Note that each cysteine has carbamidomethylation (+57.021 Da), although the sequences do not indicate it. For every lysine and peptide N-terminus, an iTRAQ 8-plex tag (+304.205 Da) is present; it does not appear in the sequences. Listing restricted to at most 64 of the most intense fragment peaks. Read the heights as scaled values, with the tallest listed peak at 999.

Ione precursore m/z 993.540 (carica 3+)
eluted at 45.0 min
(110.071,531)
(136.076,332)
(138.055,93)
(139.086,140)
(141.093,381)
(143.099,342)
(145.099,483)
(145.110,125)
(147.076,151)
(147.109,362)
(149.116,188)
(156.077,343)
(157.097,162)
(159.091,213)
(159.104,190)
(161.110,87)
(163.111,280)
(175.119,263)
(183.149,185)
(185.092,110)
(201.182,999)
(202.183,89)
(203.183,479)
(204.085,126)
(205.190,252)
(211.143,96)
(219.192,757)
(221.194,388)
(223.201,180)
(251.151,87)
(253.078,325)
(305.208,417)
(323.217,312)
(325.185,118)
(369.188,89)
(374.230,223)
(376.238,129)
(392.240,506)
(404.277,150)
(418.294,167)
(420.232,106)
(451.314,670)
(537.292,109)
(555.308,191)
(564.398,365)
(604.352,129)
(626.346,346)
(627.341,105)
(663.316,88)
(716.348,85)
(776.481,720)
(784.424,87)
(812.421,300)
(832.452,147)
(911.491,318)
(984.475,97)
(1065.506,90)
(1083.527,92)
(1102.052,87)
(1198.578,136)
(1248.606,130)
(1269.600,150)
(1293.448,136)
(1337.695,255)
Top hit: SYAWVGDDAMEIQKPDIK
Match probability: 0.99
Elemental formula: C113[13C]21H212N31[15N]3O39S | Calculated monoisotopic mass: 2977.5987 Da | Cleavages seen: 11 of 17 | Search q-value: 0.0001 | From protein: protein-glutamine gamma-glutamyltransferase (B6CGM1) | Termini: one end was not made by the enzyme | Order not shown by the fragments: G6-D7, M10-K14, P15-D16
Identified fragments: 451.31 is y1, 564.40 is y2, 776.48 is y4, 392.24 is b1, 555.31 is b2, 626.35 is b3, 812.42 is b4, 911.49 is b5, 1083.53 is b7, 1198.58 is b8, 1269.60 is b9, 1102.05 is b14²⁺, 537.29 is b2-H2O, 784.42 is a4, 136.08 is Imm-Y, 159.09 is Imm-W

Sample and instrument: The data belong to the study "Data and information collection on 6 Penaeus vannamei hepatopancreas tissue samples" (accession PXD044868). The sample under study is from Penaeus vannamei. Sample conditions: material: hepatopancreas; treatment: white spot syndrome virus infection; time: 12 h post infection. Protease used: trypsin. The measurements were made on Q Exactive HF.